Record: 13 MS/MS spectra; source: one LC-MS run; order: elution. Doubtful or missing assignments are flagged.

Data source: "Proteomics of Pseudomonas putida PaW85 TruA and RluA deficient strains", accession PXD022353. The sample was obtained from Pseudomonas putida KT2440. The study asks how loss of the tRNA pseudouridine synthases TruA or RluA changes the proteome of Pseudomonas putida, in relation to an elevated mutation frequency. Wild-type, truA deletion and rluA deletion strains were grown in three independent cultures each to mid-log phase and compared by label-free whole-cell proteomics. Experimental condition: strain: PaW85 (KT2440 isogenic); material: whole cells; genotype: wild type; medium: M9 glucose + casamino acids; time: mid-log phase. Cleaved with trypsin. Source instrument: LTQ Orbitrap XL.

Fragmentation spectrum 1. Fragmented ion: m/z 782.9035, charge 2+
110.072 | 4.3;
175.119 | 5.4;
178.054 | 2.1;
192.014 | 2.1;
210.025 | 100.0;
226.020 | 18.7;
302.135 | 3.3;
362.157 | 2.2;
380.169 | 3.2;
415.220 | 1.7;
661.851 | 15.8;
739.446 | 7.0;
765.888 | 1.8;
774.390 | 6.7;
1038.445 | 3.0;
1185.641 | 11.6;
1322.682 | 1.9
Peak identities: {"175.119": "y1+", "739.446": "y7+", "1185.641": "y11+", "1322.682": "y12+", "661.851": "y12++", "380.169": "b3+", "362.157": "b3-H2O+", "774.390": "prec-NH3++", "110.072": "immonium H"}
Leading candidate: NQHGFQNPTGPVIR
Conf.: 90%
Monoisotopic mass: 1563.7906 Da; Precursor error: +1.2 ppm; Explained intensity: 30%; Backbone bonds with an ion: 4 of 13; Observed mass: 1563.792 Da

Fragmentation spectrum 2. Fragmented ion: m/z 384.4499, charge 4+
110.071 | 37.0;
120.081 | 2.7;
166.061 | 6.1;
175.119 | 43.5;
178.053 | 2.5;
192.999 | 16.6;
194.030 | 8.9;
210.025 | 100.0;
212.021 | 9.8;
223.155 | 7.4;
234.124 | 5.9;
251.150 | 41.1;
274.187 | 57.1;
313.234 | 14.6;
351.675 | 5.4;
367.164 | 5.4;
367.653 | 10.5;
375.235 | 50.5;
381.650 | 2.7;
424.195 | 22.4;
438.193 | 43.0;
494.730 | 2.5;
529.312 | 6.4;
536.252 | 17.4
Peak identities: {"175.119": "y1+", "274.187": "y2+", "375.235": "y3+", "251.150": "b2+", "438.193": "b7++", "529.312": "y5-H2O+", "536.252": "b9-H2O++", "223.155": "a2+", "110.071": "immonium H"}
Leading candidate: LHEDGWHITATVR
Conf.: 99%
Monoisotopic mass: 1533.7688 Da; Precursor error: +1.1 ppm; Explained intensity: 58%; Backbone bonds with an ion: 5 of 12; Observed mass: 1533.770 Da

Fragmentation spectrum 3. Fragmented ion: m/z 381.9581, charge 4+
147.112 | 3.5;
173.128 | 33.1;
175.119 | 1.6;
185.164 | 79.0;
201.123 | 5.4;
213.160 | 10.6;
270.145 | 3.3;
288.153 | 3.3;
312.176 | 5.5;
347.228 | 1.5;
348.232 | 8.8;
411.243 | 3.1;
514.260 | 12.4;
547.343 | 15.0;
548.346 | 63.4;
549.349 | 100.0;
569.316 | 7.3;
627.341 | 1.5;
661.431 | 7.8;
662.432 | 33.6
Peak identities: {"175.119": "y1+", "312.176": "y2+", "411.243": "y3+", "569.316": "y5+", "201.123": "b2+", "173.128": "a2+"}
Leading candidate: SLLRDEIEGTVHR
Conf.: 90%
Monoisotopic mass: 1523.8056 Da; Precursor error: -1.5 ppm; Explained intensity: 14%; Backbone bonds with an ion: 5 of 12; Observed mass: 1523.803 Da

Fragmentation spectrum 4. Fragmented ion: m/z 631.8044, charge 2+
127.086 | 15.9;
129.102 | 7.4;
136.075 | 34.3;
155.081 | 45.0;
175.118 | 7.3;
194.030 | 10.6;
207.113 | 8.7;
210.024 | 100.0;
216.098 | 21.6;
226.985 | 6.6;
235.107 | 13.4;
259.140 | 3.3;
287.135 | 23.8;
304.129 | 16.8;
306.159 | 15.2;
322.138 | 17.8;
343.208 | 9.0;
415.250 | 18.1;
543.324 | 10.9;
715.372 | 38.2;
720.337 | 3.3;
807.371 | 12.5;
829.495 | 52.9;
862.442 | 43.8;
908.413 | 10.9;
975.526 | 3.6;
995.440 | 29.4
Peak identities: {"175.118": "y1+", "306.159": "y2+", "720.337": "y6+", "807.371": "y7+", "908.413": "y8+", "995.440": "y9+", "155.081": "b2+", "127.086": "a2+"}
Leading candidate: GPLSTSGIEDMR
Conf.: 99%
Monoisotopic mass: 1261.5973 Da; Precursor error: -2.4 ppm; Explained intensity: 24%; Backbone bonds with an ion: 7 of 11; Observed mass: 1261.594 Da
Another precursor seems to contribute: TGGALFGDTVPAR, charge 2, m/z 631.33; its peaks: b3+ 216.098, b4+ 287.135, y3+ 343.208, y5+ 543.324, y7+ 715.372, y8+ 862.442, y9+ 975.526

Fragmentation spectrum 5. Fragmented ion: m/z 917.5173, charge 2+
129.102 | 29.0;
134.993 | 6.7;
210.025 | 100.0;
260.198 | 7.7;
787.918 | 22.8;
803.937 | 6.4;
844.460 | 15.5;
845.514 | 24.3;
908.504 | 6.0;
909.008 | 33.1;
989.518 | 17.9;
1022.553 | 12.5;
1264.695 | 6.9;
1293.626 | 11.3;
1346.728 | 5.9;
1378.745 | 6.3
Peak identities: {"260.198": "y2+", "845.514": "y7+", "1264.695": "y12+", "1378.745": "y13+", "803.937": "y15++", "989.518": "b10+", "1346.728": "b13+", "787.918": "b15++", "844.460": "b16++", "129.102": "y1-H2O+", "908.504": "prec-H2O++", "909.008": "prec-NH3++"}
Leading candidate: KVEVNGPGAHPLFVELK
Conf.: 90%
Monoisotopic mass: 1833.0149 Da; Precursor error: +2.8 ppm; Explained intensity: 58%; Backbone bonds with an ion: 7 of 16; Observed mass: 1833.020 Da

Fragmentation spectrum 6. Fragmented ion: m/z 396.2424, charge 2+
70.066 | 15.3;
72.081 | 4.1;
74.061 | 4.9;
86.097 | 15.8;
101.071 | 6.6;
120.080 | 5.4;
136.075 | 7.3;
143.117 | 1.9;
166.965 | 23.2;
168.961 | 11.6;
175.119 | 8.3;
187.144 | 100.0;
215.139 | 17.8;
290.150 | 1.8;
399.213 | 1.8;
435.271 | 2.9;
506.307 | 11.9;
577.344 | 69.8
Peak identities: {"175.119": "y1+", "435.271": "y3+", "506.307": "y4+", "577.344": "y5+", "215.139": "b2+", "74.061": "a1+", "187.144": "a2+", "290.150": "AAF internal", "86.097": "immonium L/I", "120.080": "immonium F"}
Leading candidate: TLAAFLR
Conf.: 98%
Monoisotopic mass: 790.4701 Da; Precursor error: +0.2 ppm; Explained intensity: 77%; Backbone bonds with an ion: 4 of 6; Observed mass: 790.470 Da

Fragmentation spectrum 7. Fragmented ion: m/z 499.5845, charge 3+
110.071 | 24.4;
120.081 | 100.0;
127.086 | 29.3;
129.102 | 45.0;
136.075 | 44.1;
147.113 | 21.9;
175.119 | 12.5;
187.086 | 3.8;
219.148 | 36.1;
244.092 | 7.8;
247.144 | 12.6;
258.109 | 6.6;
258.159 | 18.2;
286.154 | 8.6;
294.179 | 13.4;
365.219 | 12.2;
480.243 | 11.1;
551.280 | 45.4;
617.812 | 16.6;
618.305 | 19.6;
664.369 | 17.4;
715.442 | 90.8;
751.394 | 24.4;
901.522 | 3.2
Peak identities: {"147.113": "y1+", "294.179": "y2+", "365.219": "y3+", "480.243": "y4+", "551.280": "y5+", "664.369": "y6+", "751.394": "y7+", "247.144": "b2+", "129.102": "y1-H2O+", "219.148": "a2+", "244.092": "QD internal", "258.109": "ADA internal", "120.081": "immonium F"}
Leading candidate: VFQDQQSLADAFK
Conf.: 99%
Monoisotopic mass: 1495.7307 Da; Precursor error: +0.6 ppm; Explained intensity: 57%; Backbone bonds with an ion: 8 of 12; Observed mass: 1495.732 Da

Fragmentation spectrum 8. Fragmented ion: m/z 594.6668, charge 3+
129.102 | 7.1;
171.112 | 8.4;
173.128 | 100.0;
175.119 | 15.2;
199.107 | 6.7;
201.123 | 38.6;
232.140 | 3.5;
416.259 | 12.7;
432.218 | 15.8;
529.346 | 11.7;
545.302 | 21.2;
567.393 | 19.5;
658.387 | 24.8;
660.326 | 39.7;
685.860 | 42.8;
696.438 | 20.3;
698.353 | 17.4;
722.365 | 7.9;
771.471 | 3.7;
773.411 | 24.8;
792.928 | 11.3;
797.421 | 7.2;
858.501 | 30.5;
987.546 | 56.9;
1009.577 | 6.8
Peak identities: {"175.119": "y1+", "232.140": "y2+", "432.218": "y4+", "545.302": "y5+", "660.326": "y6+", "773.411": "y7+", "567.393": "b5+", "696.438": "b6+", "1009.577": "b9+"}
Leading candidate: IRLAIEQGQLDLAEGR
Conf.: 75%
Runners-up: IRIAIEQGQLDLAEGR (25%)
Leucine and isoleucine cannot be told apart here.
Observed mass: 1780.979 Da

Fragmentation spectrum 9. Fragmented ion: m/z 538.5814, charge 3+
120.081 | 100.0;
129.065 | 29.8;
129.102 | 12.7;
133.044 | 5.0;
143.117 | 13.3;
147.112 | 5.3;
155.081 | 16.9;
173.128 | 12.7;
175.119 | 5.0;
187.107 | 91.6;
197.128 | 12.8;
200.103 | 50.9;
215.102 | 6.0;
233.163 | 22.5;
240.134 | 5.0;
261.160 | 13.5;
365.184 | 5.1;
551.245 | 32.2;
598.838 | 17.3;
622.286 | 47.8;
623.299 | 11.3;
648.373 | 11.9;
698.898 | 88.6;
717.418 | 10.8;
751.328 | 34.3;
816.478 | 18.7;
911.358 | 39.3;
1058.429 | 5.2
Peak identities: {"147.112": "y1+", "365.184": "y3+", "551.245": "y5+", "622.286": "y6+", "751.328": "y7+", "911.358": "y8+", "1058.429": "y9+", "129.065": "b2+", "200.103": "b3+", "129.102": "y1-H2O+", "233.163": "LF-CO internal", "261.160": "LF internal", "120.081": "immonium F", "133.044": "immonium C(cam)"}
Leading candidate: GAAVGSLFC(cam)EAGESMK
Conf.: 99%
Monoisotopic mass: 1612.7225 Da; Precursor error: -0.1 ppm; Explained intensity: 56%; Backbone bonds with an ion: 9 of 15; Observed mass: 1612.722 Da

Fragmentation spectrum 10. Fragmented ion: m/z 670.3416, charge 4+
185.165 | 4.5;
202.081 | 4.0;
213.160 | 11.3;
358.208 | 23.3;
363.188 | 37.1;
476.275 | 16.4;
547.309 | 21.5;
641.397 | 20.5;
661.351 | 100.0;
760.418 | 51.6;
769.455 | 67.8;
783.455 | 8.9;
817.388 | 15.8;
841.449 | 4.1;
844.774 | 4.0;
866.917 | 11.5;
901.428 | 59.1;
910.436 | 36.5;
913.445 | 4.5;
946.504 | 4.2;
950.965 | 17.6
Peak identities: {"363.188": "y3+", "476.275": "y4+", "547.309": "y5+", "661.351": "y6+", "760.418": "y7+", "817.388": "b16++", "866.917": "b17++", "910.436": "b18++", "901.428": "b18-H2O++", "950.965": "b19-H2O++", "202.081": "NS internal"}
Leading candidate: FDDNSYKVSGGLHGVGVSVVNALSEK
Conf.: 90%
Monoisotopic mass: 2677.3348 Da; Precursor error: +0.9 ppm; Explained intensity: 71%; Backbone bonds with an ion: 8 of 25; Observed mass: 2677.337 Da

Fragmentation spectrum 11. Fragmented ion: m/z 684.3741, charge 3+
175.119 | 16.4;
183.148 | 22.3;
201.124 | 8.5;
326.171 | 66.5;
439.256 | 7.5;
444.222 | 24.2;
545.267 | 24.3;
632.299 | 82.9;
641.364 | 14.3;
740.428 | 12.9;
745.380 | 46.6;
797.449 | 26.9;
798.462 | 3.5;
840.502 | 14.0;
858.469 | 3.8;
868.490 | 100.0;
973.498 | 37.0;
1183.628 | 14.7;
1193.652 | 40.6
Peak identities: {"175.119": "y1+", "444.222": "y4+", "545.267": "y5+", "632.299": "y6+", "745.380": "y7+", "858.469": "y8+", "973.498": "y9+", "1183.628": "y11+", "641.364": "b5+", "740.428": "b6+", "797.449": "b7+", "868.490": "b8+", "1193.652": "b11+", "201.124": "IS internal", "326.171": "PID internal", "439.256": "PIDI internal"}
Leading candidate: RIEELVGAPIDIISTGPDR
Conf.: 95%
Monoisotopic mass: 2050.1059 Da; Precursor error: -2.6 ppm; Explained intensity: 93%; Backbone bonds with an ion: 11 of 18; Observed mass: 2050.100 Da

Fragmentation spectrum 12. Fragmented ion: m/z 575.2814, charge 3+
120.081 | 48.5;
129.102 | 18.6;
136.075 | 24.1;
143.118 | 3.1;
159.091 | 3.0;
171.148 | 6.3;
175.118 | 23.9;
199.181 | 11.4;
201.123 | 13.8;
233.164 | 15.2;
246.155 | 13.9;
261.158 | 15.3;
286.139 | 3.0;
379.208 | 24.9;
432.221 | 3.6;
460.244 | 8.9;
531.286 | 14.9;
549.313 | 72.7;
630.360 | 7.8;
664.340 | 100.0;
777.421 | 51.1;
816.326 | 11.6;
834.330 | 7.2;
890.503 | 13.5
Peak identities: {"175.118": "y1+", "379.208": "y3+", "549.313": "y5+", "664.340": "y6+", "777.421": "y7+", "890.503": "y8+", "834.330": "b7+", "233.164": "LF-CO internal", "261.158": "LF internal", "286.139": "IDG internal", "120.081": "immonium F"}
Leading candidate: MNTEEQTLIDGLFGR
Conf.: 90%
Monoisotopic mass: 1722.8247 Da; Precursor error: -1.3 ppm; Explained intensity: 73%; Backbone bonds with an ion: 6 of 14; Observed mass: 1722.822 Da

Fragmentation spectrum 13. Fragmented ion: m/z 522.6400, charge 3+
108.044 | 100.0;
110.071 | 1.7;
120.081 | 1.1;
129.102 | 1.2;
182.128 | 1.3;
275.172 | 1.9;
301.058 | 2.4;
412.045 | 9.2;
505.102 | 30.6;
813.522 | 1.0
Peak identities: {"275.172": "y3+", "813.522": "y8+", "129.102": "y1-H2O+"}
Leading candidate: WIENPLAQLILAGK
Conf.: 60%
Runners-up: none of these (40%)
Observed mass: 1564.898 Da